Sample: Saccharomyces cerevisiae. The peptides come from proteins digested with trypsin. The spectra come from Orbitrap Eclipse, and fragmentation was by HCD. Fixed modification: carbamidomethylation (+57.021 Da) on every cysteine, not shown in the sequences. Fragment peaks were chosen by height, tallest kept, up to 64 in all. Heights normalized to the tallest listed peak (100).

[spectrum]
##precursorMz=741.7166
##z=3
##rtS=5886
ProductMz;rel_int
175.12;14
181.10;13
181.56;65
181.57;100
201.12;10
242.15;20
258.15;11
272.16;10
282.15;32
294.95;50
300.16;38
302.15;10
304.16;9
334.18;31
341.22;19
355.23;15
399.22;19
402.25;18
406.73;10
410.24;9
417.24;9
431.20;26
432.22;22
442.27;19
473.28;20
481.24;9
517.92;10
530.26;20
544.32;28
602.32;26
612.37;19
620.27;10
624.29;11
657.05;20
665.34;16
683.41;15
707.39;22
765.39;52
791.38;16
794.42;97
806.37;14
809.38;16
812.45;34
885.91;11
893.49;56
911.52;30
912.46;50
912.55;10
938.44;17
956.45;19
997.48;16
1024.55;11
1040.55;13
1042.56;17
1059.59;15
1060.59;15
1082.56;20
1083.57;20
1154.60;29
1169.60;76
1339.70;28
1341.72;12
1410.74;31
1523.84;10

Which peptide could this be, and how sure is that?
- YK[+42.0106]PYGGTFLNFVSYAAGAVR, 95%

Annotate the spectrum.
{"y1": 175.12, "y4": 402.25, "y5": 473.28, "y6": 544.32, "y7": 707.39, "y8": 794.42, "y9": 893.49, "y10": 1040.55, "y11": 1154.60, "b2": 334.18, "b7": 809.38, "b8": 956.45, "b7-H2O": 791.38, "b8-H2O": 938.44}